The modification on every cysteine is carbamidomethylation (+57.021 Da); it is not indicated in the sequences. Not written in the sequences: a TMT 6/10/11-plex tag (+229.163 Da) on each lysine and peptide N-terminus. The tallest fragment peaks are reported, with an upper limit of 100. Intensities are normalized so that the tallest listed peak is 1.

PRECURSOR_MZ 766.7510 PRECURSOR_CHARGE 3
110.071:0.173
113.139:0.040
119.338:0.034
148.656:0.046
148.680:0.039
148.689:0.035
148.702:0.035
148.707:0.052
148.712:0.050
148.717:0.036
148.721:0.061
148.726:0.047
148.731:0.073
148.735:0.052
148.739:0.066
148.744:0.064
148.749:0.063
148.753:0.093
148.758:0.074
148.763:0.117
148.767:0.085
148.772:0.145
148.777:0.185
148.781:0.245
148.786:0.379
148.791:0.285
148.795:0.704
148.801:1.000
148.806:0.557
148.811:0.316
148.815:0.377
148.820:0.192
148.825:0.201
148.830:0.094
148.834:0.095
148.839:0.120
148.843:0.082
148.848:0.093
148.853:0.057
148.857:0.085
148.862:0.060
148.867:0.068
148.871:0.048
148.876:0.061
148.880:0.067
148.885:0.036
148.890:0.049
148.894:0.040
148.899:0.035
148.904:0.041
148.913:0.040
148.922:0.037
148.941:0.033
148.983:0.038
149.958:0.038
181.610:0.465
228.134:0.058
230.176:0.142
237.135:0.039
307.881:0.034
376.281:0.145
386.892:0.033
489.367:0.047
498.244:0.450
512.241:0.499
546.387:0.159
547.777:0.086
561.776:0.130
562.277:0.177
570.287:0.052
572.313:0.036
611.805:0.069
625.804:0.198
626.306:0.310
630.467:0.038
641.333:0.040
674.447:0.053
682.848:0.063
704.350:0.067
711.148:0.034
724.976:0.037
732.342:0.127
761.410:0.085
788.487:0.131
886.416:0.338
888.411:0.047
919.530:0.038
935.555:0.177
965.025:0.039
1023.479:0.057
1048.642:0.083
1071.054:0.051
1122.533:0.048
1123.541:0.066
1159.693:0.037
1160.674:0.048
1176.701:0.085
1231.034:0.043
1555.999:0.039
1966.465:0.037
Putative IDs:
#1 PMNCPGHVQIFNQGLK (prob. 99%)
Mods: only the fixed ones
Elemental formula: C96[13C]8H166N26[15N]2O26S2
Calculated mass: 2297.2179 Da
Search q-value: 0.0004
Source protein: Threonine--tRNA ligase (thrS, Q8XE27)
Taxon: Escherichia coli
Assignments:
- 376.281: y1
- 489.367: y2
- 546.387: y3
- 674.447: y4
- 788.487: y5
- 935.555: y6
- 1048.642: y7
- 1176.701: y8
- 572.313: b3
- 732.342: b4
- 886.416: b6
- 1023.479: b7
- 512.241: b7++
- 1122.533: b8
- 561.776: b8++
- 625.804: b9++
- 1159.693: y8-NH3
- 704.350: a4
- 110.071: H immonium
- 562.277: b8++ 13C
- 1123.541: b8 13C

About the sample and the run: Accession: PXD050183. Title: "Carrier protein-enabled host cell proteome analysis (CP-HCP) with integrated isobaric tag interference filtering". The sample was obtained from Escherichia coli. Experimental condition: strain: DH5-alpha; material: cell lysate digest; medium: LB broth. Protease used: trypsin. For these measurements the instrument was Orbitrap Fusion and fragmentation was done by HCD.